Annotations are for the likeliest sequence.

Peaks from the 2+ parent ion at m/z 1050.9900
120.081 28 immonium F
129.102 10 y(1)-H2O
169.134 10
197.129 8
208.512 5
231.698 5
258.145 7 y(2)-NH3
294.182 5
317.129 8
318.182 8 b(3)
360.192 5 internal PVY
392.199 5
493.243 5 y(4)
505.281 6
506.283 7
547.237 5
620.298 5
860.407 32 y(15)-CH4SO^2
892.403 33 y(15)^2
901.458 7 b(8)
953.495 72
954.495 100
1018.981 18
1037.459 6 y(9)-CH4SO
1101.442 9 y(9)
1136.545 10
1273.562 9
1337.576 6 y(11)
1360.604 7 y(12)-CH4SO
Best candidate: LGFPVYSHVDYSNEAM[Oxidation]QK (90%)
Modifications: oxidation on M16
Formula: C94H137N23O30S
Precursor mass error: +1.5 ppm
Explained intensity: 37%
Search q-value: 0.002
From protein: Glycine N-acyltransferase (GLYAT, Q6IB77)
Residues the ladder does not order: L1-F3, P4-S7, D10-E14, A15-K18

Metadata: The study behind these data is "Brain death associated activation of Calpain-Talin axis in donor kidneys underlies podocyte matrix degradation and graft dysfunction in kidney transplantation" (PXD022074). The sample was obtained from Homo sapiens. Enzymatic digestion was performed using trypsin. The data come from Q Exactive HF.